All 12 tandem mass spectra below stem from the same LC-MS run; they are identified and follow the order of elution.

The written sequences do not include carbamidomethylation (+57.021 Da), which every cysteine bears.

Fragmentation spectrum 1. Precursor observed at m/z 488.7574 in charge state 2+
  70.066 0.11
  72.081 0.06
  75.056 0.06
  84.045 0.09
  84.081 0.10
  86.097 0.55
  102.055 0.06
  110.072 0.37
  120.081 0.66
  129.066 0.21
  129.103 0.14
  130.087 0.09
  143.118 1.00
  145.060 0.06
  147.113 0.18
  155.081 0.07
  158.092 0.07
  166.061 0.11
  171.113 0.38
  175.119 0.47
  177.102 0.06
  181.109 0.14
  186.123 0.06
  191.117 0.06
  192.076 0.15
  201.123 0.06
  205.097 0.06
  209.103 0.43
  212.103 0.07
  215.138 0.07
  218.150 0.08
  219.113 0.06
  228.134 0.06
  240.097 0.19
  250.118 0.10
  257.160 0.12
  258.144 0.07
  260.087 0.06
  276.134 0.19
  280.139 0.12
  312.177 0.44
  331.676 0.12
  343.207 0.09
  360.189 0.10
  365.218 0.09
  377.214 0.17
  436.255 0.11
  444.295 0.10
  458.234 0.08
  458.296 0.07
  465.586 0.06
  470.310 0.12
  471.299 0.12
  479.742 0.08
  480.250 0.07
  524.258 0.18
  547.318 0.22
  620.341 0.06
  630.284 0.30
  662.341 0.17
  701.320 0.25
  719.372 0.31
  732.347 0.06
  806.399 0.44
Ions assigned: 143.12 (a2+), 86.10 (immonium L/I), 175.12 (y1+), 806.40 (y8+), 171.11 (b2+), 719.37 (y7+), 547.32 (y5+), 662.34 (y6+), 377.21 (y3+), 331.68 (y6++), 360.19 (y7++), 158.09 (y1-NH3+), 258.14 (b3+), 480.25 (parent-NH3++), 260.09 (SGD internal)
Potential peptides:
1. GISGDGITTR (confidence 99%)
Monoisotopic mass: 975.4985 Da | Protein's organism: Psylliodes chrysocephalus

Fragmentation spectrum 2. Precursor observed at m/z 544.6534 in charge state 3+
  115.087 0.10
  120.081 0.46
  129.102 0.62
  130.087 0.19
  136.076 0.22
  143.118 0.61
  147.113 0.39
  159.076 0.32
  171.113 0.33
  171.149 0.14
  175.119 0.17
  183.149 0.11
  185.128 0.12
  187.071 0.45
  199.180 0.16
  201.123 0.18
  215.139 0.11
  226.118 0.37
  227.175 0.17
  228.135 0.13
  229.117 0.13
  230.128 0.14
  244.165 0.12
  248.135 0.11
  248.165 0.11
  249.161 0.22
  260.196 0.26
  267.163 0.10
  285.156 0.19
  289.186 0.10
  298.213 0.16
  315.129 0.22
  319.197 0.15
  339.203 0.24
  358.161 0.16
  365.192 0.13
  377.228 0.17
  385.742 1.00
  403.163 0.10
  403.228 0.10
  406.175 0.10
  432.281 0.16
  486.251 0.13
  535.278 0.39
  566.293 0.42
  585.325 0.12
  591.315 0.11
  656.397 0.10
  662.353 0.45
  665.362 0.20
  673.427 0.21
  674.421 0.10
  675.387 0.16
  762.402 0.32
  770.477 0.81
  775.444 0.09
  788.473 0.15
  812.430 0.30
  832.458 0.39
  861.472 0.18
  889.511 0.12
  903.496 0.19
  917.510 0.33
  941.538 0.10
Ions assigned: 385.74 (y7++), 770.48 (y7+), 129.10 (y1-H2O+), 535.28 (b9-NH3++), 147.11 (y1+), 762.40 (b6+), 339.20 (PQL internal), 136.08 (immonium Y), 249.16 (a2+), 673.43 (y6+), 130.09 (y1-NH3+), 861.47 (b7+), 377.23 (y7-NH3++), 432.28 (y4+), 358.16 (VEE internal), 298.21 (LLA internal), 319.20 (y3+), 656.40 (y6-NH3+)
Potential peptides:
1. IYKVEEVPQLLATK via the M+1 peak (confidence 99%)
Monoisotopic mass: 1629.9342 Da | Protein's organism: Psylliodes chrysocephalus

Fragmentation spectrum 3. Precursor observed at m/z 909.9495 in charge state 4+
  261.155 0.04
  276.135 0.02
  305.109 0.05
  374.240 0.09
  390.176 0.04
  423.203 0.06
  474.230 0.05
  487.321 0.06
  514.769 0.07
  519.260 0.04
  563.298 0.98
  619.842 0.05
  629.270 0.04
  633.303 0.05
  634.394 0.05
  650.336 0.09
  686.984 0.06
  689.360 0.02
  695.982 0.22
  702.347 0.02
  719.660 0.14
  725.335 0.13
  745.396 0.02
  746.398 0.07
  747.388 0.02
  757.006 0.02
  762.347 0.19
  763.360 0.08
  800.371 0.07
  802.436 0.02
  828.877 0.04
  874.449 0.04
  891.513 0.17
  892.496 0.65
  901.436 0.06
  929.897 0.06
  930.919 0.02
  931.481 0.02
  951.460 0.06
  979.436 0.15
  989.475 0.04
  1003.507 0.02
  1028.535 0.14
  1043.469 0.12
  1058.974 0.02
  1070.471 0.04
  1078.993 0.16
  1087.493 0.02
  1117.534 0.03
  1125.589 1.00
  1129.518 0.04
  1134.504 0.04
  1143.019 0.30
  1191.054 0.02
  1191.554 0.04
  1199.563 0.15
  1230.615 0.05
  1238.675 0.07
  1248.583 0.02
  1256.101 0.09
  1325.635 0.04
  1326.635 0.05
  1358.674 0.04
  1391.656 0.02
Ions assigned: 1125.59 (y10+), 563.30 (y10++), 1143.02 (b21++), 695.98 (b19+++), 762.35 (b21+++), 1078.99 (b20++), 979.44 (b18++), 1199.56 (b22++), 719.66 (b20+++), 1028.54 (y9+), 1043.47 (b19++), 1256.10 (b23++), 1238.68 (y11+), 514.77 (y9++), 929.90 (b17++), 619.84 (y11++), 474.23 (y4+), 1134.50 (b21-NH3++), 1191.55 (b22-NH3++ isotope), 1070.47 (b20-NH3++), 629.27 (b6+), 1191.05 (b22-NH3++), 802.44 (y7+), 689.36 (y6+), 931.48 (y8+)
Potential peptides:
1. APNTNMPTGVLHEHDDEVQAQIIPPEISKPSDR via the M+1 peak (confidence 90%)
Monoisotopic mass: 3634.7686 Da | Protein's organism: Psylliodes chrysocephalus

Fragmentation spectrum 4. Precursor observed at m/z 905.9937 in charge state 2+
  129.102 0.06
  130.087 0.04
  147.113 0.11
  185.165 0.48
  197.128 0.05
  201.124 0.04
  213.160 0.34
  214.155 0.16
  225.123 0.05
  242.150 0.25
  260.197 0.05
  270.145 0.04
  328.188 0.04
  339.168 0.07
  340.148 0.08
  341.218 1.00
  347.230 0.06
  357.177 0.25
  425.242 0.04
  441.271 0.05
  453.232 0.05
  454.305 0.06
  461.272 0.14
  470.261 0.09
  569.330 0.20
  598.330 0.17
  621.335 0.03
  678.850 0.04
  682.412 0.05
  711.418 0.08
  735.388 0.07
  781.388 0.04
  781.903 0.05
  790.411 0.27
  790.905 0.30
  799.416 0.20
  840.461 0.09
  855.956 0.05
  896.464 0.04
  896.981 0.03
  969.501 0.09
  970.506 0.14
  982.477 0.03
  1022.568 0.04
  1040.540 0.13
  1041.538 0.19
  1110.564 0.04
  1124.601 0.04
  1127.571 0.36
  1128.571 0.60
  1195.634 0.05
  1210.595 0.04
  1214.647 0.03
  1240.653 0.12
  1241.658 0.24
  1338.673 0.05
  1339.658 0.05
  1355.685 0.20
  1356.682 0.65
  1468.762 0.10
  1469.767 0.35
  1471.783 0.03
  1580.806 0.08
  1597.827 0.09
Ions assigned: 341.22 (b3+), 1356.68 (y12+ isotope), 1128.57 (y10+ isotope), 185.17 (a2+), 1127.57 (y10+), 1469.77 (y13+ isotope), 213.16 (b2+), 790.41 (y14-NH3++), 357.18 (QID internal), 242.15 (IQ internal), 1241.66 (y11+ isotope), 1355.69 (y12+), 569.33 (b5+), 1041.54 (y9+ isotope), 598.33 (y5+), 214.16 (IQ-CO internal), 461.27 (y4+), 970.51 (y8+ isotope), 1040.54 (y9+), 1240.65 (y11+), 147.11 (y1+), 1468.76 (y13+), 470.26 (IQID internal), 969.50 (y8+), 840.46 (y7+), 711.42 (y6+), 347.23 (y3+), 129.10 (y1-H2O+), 454.31 (b4+), 682.41 (b6+), 260.20 (y2+), 130.09 (y1-NH3+), 201.12 (IS internal)
Potential peptides:
1. VIQIDISAEELHNSIK via the M+2 peak (confidence 99%)
Monoisotopic mass: 1807.9680 Da | Protein's organism: Psylliodes chrysocephalus

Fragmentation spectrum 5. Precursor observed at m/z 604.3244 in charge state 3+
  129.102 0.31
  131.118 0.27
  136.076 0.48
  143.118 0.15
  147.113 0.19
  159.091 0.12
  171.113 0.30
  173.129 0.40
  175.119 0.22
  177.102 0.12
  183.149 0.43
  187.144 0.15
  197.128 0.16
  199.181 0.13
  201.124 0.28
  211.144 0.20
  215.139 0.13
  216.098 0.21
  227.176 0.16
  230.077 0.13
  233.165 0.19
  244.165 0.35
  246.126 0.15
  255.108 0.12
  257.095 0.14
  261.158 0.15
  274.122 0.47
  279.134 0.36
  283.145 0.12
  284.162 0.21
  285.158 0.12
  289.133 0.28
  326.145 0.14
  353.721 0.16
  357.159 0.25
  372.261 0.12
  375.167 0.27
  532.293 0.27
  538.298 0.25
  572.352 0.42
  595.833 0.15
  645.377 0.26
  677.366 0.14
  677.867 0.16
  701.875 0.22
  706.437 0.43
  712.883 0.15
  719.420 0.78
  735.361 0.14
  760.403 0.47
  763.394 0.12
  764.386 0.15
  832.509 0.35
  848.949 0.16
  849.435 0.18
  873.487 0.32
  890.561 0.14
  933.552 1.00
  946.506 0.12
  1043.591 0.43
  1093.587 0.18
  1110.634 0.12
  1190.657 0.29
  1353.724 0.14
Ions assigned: 136.08 (immonium Y), 760.40 (y6+), 1043.59 (y9+), 244.17 (y2+), 873.49 (y7+), 129.10 (y1-H2O+), 171.11 (b2+), 1190.66 (y10+), 532.29 (y4+), 645.38 (y5+), 147.11 (y1+), 848.95 (y15++), 677.87 (y11++ isotope), 143.12 (a2+), 595.83 (y10++), 712.88 (y12++), 677.37 (y11++), 1353.72 (y11+), 285.16 (b3+), 372.26 (y3+)
Potential peptides:
1. IGNTAYFGLLDICKPK via the M+1 peak (confidence 99%)
Monoisotopic mass: 1808.9495 Da | Protein's organism: Psylliodes chrysocephalus

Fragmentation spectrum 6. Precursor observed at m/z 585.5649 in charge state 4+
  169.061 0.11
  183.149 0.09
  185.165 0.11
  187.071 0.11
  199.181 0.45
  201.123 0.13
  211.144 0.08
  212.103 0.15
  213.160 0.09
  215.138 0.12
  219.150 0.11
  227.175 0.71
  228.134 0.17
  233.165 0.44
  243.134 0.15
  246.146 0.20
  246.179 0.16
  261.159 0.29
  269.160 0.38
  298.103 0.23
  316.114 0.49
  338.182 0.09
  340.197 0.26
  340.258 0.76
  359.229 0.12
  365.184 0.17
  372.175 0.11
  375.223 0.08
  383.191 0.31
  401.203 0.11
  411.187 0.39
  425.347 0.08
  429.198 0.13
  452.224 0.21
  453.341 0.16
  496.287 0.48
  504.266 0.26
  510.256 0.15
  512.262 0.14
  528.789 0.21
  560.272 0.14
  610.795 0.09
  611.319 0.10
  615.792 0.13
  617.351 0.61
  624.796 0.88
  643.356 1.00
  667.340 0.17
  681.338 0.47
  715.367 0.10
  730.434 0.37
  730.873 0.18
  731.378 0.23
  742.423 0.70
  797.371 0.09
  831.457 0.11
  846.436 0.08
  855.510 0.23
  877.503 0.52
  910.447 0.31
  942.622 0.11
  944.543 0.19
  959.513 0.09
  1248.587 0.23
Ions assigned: 624.80 (b11++), 617.35 (y5+), 877.50 (y7+), 681.34 (b12++), 730.43 (y6+), 340.20 (NPK internal), 504.27 (y4+), 1248.59 (b11+), 731.38 (b13++ isotope), 452.22 (b4+), 730.87 (b13++), 246.18 (y2+), 560.27 (b10++), 615.79 (b11-H2O++), 201.12 (b2+), 372.18 (LEE internal), 338.18 (b3+), 375.22 (y3+)
Potential peptides:
1. VTHNPKPTEDEIVFILEEVK via the M+2 peak (confidence 99%)
Monoisotopic mass: 2336.2264 Da | Protein's organism: Psylliodes chrysocephalus

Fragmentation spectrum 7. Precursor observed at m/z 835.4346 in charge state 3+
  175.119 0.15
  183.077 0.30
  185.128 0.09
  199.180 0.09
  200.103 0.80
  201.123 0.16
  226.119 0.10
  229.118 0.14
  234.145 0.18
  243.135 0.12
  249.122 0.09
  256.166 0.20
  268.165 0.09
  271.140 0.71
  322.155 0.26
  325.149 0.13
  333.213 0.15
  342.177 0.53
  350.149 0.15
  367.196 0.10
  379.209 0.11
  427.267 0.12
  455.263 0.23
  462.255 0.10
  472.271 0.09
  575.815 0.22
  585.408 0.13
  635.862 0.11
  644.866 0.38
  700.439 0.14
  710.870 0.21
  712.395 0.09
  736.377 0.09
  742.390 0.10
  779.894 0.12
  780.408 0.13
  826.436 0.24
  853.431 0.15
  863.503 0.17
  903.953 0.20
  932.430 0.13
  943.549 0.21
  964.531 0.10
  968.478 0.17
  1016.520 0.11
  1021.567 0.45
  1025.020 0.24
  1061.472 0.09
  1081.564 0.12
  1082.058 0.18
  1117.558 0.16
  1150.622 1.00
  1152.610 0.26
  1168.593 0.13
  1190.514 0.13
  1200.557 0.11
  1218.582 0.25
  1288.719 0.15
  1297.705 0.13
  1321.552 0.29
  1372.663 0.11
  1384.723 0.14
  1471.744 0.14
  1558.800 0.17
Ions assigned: 1150.62 (y10+), 200.10 (b2+), 271.14 (b3+), 342.18 (b4+), 183.08 (b2-NH3+), 1152.61 (y21++), 1025.02 (y18++), 826.44 (y7+), 455.26 (b5+), 575.82 (y10++), 903.95 (y16++), 256.17 (AAI internal), 1082.06 (y19++ isotope), 234.15 (y2+), 968.48 (y17++), 1558.80 (y14+), 201.12 (EV-CO internal), 853.43 (y15++), 333.21 (y3+), 1384.72 (y12+), 1471.74 (y13+), 229.12 (EV internal), 325.15 (b4-NH3+), 1297.71 (y11+), 779.89 (y14++), 1081.56 (y19++), 243.14 (LE internal), 427.27 (a5+), 1016.52 (y18-NH3++), 462.26 (y4+), 226.12 (PQ internal), 249.12 (TF internal), 736.38 (y13++), 185.13 (AI internal), 712.40 (y6+)
Potential peptides:
1. AQAAILETFSSSFPQVNHLEVSK via the M+1 peak (confidence 99%)
Monoisotopic mass: 2502.2755 Da | Protein's organism: Psylliodes chrysocephalus

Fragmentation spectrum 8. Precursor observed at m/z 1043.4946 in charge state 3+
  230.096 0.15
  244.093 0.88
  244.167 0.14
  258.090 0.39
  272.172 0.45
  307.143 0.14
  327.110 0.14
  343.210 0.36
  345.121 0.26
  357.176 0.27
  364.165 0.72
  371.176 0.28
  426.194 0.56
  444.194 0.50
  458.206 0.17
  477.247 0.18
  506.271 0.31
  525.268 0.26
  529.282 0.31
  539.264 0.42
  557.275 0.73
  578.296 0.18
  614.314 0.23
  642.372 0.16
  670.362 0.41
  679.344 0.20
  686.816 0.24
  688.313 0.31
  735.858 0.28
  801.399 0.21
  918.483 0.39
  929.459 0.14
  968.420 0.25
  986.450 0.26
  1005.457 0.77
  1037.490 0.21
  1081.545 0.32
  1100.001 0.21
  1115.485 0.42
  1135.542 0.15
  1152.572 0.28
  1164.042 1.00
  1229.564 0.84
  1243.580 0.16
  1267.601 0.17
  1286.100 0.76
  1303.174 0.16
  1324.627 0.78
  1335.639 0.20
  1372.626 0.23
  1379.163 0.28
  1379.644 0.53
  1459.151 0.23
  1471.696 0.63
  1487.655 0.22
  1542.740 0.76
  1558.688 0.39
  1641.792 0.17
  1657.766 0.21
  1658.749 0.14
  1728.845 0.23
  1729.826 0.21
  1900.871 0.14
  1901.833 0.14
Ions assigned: 1164.04 (y21++), 244.09 (NE internal), 1229.56 (y22++), 1324.63 (b13-NH3+), 1005.46 (y27+++), 1286.10 (y23++), 557.28 (b5+), 364.17 (y3+), 444.19 (PCSV internal), 1115.49 (y9+), 539.26 (b5-H2O+), 670.36 (b6+), 1558.69 (y13+), 258.09 (PC internal), 688.31 (PCSVLM internal), 529.28 (a5+), 1379.16 (y25++), 371.18 (b3+), 986.45 (y17++), 345.12 (PCS internal), 968.42 (y8+), 686.82 (y11++), 1372.63 (y11+), 1459.15 (y26++), 1487.66 (y12+), 801.40 (b7+), 1100.00 (y19++), 1037.49 (parent-NH3+++), 1657.77 (y14+), 1335.64 (y24++), 679.34 (y6+), 477.25 (y4+), 578.30 (y5+), 458.21 (b4+), 1243.58 (y10+), 1135.54 (y20++), 230.10 (PC-CO internal), 929.46 (b9+), 1900.87 (y16+), 307.14 (y2+), 327.11 (PCS-H2O internal)
Potential peptides:
1. IPCSVLMGANLANEVADEKFCETTIGCK via the M+1 peak (confidence 99%)
Monoisotopic mass: 3126.4494 Da | Protein's organism: Psylliodes chrysocephalus

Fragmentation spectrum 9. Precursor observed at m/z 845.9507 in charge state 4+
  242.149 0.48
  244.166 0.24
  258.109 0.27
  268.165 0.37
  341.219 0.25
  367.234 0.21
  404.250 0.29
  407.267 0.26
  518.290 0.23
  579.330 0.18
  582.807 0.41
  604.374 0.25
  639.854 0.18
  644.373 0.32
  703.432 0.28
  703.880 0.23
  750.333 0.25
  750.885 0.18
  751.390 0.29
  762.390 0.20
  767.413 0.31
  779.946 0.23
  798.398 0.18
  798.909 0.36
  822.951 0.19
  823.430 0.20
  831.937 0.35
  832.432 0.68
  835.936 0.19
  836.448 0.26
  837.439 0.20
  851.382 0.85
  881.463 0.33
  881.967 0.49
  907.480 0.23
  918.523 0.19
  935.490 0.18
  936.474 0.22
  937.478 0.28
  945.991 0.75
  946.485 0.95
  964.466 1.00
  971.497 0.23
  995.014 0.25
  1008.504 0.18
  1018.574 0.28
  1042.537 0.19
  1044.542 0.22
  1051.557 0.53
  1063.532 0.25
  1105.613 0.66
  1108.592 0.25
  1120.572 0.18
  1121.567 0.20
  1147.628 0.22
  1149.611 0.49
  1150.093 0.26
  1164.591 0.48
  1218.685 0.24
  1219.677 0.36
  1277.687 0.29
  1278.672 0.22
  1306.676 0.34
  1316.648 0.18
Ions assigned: 964.47 (y8+), 946.49 (b16++ isotope), 851.38 (y7+), 945.99 (b16++), 832.43 (b14++ isotope), 881.97 (b15++ isotope), 1149.61 (b20-NH3++), 1164.59 (b10+), 582.81 (b10++), 831.94 (b14++), 881.46 (b15++), 767.41 (b13++), 1277.69 (b11+), 937.48 (b16-NH3++), 1063.53 (y9+), 750.33 (y6+), 518.29 (b9++), 823.43 (b14-NH3++), 1042.54 (b18-NH3++), 579.33 (b5+)
Potential peptides:
1. RSHVVSQLQELQQEVEPILTVITDEEVMK via the M+3 peak (confidence 90%)
Monoisotopic mass: 3376.7548 Da | Protein's organism: Psylliodes chrysocephalus

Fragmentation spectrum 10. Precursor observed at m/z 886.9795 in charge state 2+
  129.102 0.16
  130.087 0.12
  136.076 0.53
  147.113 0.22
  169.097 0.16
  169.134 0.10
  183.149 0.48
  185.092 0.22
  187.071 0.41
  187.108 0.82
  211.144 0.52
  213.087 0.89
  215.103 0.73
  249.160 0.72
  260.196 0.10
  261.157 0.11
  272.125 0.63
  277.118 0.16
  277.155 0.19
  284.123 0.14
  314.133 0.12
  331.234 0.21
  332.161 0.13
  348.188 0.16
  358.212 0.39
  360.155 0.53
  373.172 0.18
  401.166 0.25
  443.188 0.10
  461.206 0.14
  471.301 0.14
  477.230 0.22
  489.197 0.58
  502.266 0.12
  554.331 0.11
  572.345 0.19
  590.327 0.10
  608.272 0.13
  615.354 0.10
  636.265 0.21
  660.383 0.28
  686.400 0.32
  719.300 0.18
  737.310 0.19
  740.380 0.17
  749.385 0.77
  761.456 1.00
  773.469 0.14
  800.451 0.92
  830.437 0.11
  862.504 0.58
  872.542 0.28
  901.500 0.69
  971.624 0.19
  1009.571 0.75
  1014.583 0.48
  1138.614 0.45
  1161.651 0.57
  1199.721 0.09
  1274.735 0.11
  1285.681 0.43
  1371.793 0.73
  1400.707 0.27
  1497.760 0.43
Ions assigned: 800.45 (y7+), 187.11 (a2+), 215.10 (b2+), 1371.79 (y12+), 901.50 (y8+), 272.13 (b3+), 1161.65 (y10+), 1014.58 (y9+), 358.21 (PLF internal), 686.40 (y12++), 401.17 (b4+), 477.23 (y4+), 147.11 (y1+), 572.35 (PLFLT internal), 373.17 (a4+), 129.10 (y1-H2O+), 348.19 (y3+), 284.12 (GEP internal), 130.09 (y1-NH3+), 261.16 (y2+), 1274.74 (y11+)
Potential peptides:
1. DVGEPLFLTPLIESNK via the M+1 peak (confidence 99%)
Monoisotopic mass: 1770.9404 Da | Protein's organism: Psylliodes chrysocephalus

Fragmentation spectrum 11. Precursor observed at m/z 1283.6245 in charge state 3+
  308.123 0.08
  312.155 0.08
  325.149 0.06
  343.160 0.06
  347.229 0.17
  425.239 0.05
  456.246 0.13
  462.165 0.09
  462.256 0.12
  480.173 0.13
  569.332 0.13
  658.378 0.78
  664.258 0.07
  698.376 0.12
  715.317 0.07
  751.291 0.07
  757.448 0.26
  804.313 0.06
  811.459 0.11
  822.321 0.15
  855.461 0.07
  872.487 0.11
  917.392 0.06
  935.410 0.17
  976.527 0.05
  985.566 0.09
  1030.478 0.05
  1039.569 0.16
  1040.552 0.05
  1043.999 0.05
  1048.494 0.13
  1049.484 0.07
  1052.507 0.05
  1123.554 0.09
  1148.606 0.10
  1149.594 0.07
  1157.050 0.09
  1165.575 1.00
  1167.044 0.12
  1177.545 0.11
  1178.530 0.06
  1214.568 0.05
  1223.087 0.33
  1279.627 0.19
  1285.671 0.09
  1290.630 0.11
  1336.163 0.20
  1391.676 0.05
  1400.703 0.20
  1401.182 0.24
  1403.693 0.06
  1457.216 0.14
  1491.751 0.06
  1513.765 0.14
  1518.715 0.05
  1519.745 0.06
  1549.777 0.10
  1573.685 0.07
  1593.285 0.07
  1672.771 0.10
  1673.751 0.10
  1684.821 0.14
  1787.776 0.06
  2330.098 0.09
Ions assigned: 1165.58 (y20++), 658.38 (y6+), 1223.09 (y21++), 757.45 (y7+), 1400.70 (y12+), 1336.16 (y23++), 1279.63 (y22++), 935.41 (b10+), 347.23 (y3+), 822.32 (b9+), 1457.22 (y25++), 1513.77 (y13+), 1684.82 (y30++), 480.17 (b5+), 456.25 (PSSAL internal), 1048.49 (b11+), 569.33 (PSSALL internal), 462.26 (y4+), 1177.55 (b12+), 872.49 (y8+), 1290.63 (b13+), 1148.61 (y10+), 462.17 (b5-H2O+), 985.57 (y9+), 1285.67 (y11+), 2330.10 (y20+), 1157.05 (y20-NH3++), 312.16 (DVP internal), 308.12 (b3+), 664.26 (b7+), 855.46 (y8-NH3+), 751.29 (b8+), 1403.69 (b14+), 343.16 (PSSA internal), 917.39 (b10-H2O+), 804.31 (b9-H2O+), 425.24 (LDVP internal), 1030.48 (b11-H2O+), 1044.00 (y18-NH3++), 1052.51 (y18++), 1214.57 (y21-NH3++), 1518.72 (b15+), 1391.68 (y24-H2O++)
Potential peptides:
1. GYSGDPSSALLELLDPEQNSNFLDHYLDVPVDLSK via the M+1 peak (confidence 99%)
Monoisotopic mass: 3846.8476 Da | Protein's organism: Psylliodes chrysocephalus

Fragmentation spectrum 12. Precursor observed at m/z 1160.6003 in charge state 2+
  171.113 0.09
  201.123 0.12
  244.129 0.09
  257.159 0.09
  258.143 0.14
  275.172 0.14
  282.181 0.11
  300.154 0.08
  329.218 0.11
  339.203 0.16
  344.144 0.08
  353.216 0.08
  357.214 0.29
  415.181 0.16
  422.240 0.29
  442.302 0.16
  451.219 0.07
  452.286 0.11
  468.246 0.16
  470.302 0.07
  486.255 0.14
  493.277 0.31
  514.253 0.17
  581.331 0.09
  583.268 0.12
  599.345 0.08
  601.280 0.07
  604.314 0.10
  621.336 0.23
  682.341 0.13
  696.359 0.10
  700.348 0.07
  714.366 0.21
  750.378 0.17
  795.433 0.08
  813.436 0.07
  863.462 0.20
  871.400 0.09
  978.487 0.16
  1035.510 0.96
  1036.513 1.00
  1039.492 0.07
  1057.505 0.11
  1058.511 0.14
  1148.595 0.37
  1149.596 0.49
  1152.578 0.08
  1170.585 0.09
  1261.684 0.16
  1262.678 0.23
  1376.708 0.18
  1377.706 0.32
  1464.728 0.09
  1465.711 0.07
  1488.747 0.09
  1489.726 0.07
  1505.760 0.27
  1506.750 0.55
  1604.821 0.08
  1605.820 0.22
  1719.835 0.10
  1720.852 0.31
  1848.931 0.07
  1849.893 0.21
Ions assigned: 1036.51 (y9+ isotope), 1035.51 (y9+), 1149.60 (y10+ isotope), 1148.60 (y10+), 1377.71 (y12+ isotope), 1720.85 (y15+ isotope), 493.28 (y4+), 422.24 (y3+), 357.21 (b4+), 1505.76 (y13+), 1262.68 (y11+ isotope), 621.34 (y5+), 1605.82 (y14+ isotope), 714.37 (b7+), 863.46 (y7+), 1376.71 (y12+), 750.38 (y6+), 339.20 (b4-H2O+), 415.18 (GLED internal), 1261.68 (y11+), 978.49 (y8+), 442.30 (a5+), 275.17 (y2+), 258.14 (y2-NH3+), 1058.51 (b10+ isotope), 201.12 (b2+), 1057.51 (b10+), 452.29 (b5-H2O+), 329.22 (a4+), 282.18 (b3-H2O+), 604.31 (y5-NH3+), 1719.84 (y15+), 696.36 (b7-H2O+), 581.33 (b6-H2O+), 257.16 (y2-H2O+), 244.13 (SVG internal), 171.11 (GL internal), 1170.59 (b11+), 1604.82 (y14+), 300.15 (GLE internal), 344.14 (EDV internal), 599.35 (b6+), 1152.58 (b11-H2O+), 795.43 (b8-H2O+), 1039.49 (b10-H2O+), 470.30 (b5+), 813.44 (b8+)
Potential peptides:
1. LSVGLEDVEDLIGDLEQAFQK via the M+2 peak (confidence 99%)
Monoisotopic mass: 2317.1689 Da | Protein's organism: Psylliodes chrysocephalus

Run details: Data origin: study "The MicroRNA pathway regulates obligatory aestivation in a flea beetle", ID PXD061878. Species of origin: Psylliodes chrysocephalus. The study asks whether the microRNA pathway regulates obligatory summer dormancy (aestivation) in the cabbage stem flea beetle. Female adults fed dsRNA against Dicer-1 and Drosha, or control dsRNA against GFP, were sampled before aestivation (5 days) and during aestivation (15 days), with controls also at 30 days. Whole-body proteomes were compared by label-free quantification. Experimental condition: material: whole body, adult females (pool of 4). Peptides were produced with trypsin as the protease. The measurements used Q Exactive as the mass spectrometer and HCD for fragmentation.